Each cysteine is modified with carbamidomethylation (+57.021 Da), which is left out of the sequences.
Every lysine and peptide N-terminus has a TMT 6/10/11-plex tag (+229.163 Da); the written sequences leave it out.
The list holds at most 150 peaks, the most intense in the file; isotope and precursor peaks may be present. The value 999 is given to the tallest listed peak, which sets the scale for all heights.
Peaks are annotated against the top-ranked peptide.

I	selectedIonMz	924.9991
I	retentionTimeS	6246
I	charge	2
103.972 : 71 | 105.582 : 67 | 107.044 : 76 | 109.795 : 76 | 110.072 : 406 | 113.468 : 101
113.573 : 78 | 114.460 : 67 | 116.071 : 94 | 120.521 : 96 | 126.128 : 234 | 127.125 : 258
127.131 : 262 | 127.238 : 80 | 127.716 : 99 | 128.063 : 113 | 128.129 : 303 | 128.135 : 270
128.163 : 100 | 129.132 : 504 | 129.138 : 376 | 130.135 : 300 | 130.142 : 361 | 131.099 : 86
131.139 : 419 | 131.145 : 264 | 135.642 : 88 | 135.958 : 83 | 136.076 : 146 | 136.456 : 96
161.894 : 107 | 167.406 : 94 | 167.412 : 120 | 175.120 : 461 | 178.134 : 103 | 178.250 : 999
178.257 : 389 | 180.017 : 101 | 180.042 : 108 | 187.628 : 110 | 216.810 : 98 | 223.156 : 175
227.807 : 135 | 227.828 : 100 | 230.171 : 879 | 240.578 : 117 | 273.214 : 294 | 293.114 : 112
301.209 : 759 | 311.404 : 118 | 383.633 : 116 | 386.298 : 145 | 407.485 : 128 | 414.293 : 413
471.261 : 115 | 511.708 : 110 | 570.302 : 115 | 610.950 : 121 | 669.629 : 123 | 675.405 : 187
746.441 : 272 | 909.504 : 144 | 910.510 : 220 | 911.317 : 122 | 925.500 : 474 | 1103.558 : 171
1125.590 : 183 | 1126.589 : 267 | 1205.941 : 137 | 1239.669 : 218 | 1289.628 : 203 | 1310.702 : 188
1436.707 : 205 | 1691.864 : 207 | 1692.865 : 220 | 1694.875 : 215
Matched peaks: 175.120 y1 +R, 1103.558 y9, 301.209 b1 +A, 414.293 b2 +L, 675.405 b4 +FN, 746.441 b5 +A, 909.504 b6 +Y, 1125.590 b8 +SE, 273.214 a1, 386.298 a2, 110.072 immonium H, 136.076 immonium Y, 230.171 cleaved tag, 126.128 tag reporter, 127.125 tag reporter, 127.131 tag reporter, 128.129 tag reporter, 128.135 tag reporter, 129.132 tag reporter, 129.138 tag reporter, 130.135 tag reporter, 130.142 tag reporter, 131.139 tag reporter, 131.145 tag reporter
Candidates:
1) ALFNAYSELAHLDR - 99%
PTMs: only the fixed ones; Chemical formula: C81[13C]4H130N21[15N]O24; Mass error: +5.6 ppm; Backbone bonds with an ion: 7 of 13; Precursor neutral mass: 1847.984 Da; Peptide ends: one end was not made by the enzyme; Order not shown by the fragments: F3-N4, S7-E8, L9-D13

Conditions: The analysed material came from Desulfitobacterium hafniense DCB-2. Sample details: strain: DCB-2; material: cells; extract: OFF-Gel peptide fraction; fraction: 05. Cleaved with trypsin. Instrument and fragmentation method: Orbitrap Fusion Lumos, HCD.